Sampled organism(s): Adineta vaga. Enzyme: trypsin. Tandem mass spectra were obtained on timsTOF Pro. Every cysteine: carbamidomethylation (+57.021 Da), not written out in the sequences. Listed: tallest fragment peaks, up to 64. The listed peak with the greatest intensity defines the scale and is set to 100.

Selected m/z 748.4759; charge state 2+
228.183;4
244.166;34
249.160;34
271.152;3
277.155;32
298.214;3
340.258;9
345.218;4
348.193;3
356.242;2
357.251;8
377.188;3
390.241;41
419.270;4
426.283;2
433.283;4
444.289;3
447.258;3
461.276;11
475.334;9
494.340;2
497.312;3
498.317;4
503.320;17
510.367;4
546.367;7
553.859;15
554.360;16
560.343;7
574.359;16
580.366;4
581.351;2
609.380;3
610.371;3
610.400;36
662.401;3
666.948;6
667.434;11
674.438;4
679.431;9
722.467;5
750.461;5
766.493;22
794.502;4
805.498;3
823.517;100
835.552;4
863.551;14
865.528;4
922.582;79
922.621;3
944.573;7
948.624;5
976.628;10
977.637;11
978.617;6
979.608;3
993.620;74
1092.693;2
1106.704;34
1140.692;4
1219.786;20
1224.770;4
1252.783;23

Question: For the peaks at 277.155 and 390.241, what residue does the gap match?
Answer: The peaks are 113.086 apart, matching leucine or isoleucine (L/I) with residue mass 113.084.

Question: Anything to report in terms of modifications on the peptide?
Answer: No reportable modification.

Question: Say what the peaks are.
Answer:
* 244.166 = y2
* 357.251 = y3
* 766.493 = y7
* 823.517 = y8
* 922.582 = y9
* 993.620 = y10
* 497.312 = y10²⁺
* 1106.704 = y11
* 553.859 = y11²⁺
* 1219.786 = y12
* 610.400 = y12²⁺
* 666.948 = y13²⁺
* 277.155 = b2
* 390.241 = b3
* 503.320 = b4
* 574.359 = b5
* 1252.783 = b12
* 249.160 = a2
* 546.367 = a5
* 271.152 = internal GGR
* 298.214 = internal LLA
* 340.258 = internal ILL
* 554.360 = y11²⁺+i

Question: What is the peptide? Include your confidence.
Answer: YILLAVGGRPVLPK
P(correct): 0.99
Next best: none

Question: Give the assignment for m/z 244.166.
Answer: The peak at m/z 244.166 comes from y2, that is, the last 2 residues (PK), charge 1+.

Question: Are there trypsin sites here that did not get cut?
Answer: None were missed.